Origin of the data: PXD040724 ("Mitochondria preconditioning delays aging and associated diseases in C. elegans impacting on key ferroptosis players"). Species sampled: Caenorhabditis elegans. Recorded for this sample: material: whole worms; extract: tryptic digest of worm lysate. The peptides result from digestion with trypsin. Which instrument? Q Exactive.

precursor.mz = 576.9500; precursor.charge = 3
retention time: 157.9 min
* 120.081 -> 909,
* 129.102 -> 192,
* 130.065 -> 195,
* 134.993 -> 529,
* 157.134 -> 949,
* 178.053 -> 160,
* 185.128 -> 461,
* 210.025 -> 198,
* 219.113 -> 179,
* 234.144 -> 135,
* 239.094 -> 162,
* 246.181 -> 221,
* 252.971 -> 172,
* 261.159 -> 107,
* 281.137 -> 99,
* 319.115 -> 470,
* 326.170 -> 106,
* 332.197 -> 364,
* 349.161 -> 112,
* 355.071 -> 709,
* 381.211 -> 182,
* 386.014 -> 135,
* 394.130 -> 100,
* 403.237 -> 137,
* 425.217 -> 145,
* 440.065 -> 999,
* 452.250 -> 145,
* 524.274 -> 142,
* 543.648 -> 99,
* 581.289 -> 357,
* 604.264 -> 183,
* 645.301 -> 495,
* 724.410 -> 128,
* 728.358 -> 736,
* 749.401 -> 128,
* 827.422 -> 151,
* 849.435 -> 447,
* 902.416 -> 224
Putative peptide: KGNDVMWAVFEAFSK
Reliability: 99%
Mods: none
Share of listed intensity explained: 31%
Backbone bonds with an ion: 7 of 14
From protein: Golgi phosphoprotein 3 homolog sauron (CELE_Y47G6A.18, Q9N3S8)
Position in protein: 266-280
Order not shown by the fragments: K1-M6, W7-A8, S14-K15
Peak labels:
* 120.081 -> 909 (imm. F),
* 129.102 -> 192 (y1-H2O),
* 130.065 -> 195 (unknown),
* 134.993 -> 529 (unknown),
* 157.134 -> 949 (unknown),
* 178.053 -> 160 (unknown),
* 185.128 -> 461 (unknown),
* 210.025 -> 198 (unknown),
* 219.113 -> 179 (unknown),
* 234.144 -> 135 (y2),
* 239.094 -> 162 (unknown),
* 246.181 -> 221 (unknown),
* 252.971 -> 172 (unknown),
* 261.159 -> 107 (unknown),
* 281.137 -> 99 (unknown),
* 319.115 -> 470 (unknown),
* 326.170 -> 106 (unknown),
* 332.197 -> 364 (unknown),
* 349.161 -> 112 (unknown),
* 355.071 -> 709 (unknown),
* 381.211 -> 182 (y3),
* 386.014 -> 135 (unknown),
* 394.130 -> 100 (unknown),
* 403.237 -> 137 (unknown),
* 425.217 -> 145 (unknown),
* 440.065 -> 999 (unknown),
* 452.250 -> 145 (y4),
* 524.274 -> 142 (unknown),
* 543.648 -> 99 (unknown),
* 581.289 -> 357 (y5),
* 604.264 -> 183 (unknown),
* 645.301 -> 495 (b6),
* 724.410 -> 128 (unknown),
* 728.358 -> 736 (y6),
* 749.401 -> 128 (unknown),
* 827.422 -> 151 (y7),
* 849.435 -> 447 (unknown),
* 902.416 -> 224 (b8)